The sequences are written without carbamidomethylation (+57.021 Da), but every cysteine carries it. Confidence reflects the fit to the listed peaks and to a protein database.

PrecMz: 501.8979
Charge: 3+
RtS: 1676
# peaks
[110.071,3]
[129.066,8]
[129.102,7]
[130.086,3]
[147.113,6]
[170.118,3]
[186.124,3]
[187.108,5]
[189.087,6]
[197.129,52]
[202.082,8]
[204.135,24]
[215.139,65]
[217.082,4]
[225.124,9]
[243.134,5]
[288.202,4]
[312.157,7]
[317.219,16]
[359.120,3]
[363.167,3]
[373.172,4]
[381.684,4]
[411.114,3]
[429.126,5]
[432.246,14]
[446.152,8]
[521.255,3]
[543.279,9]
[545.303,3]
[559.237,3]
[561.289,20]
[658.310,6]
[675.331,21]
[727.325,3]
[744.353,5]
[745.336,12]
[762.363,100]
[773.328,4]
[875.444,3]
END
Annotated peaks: 110.071 -> imm. H, 189.087 -> a2, 217.082 -> b2, 521.255 -> y9^2+, 545.303 -> y5
Likeliest peptide: SEM(ox)VTEEHLAEGR, probability 0.30

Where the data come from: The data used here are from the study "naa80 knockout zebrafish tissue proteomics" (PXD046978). The sample derives from Danio rerio. Recorded for this sample: material: gut; genotype: wild type. The digestion used trypsin. Mass spectrometer Orbitrap Exploris 480, fragmentation HCD.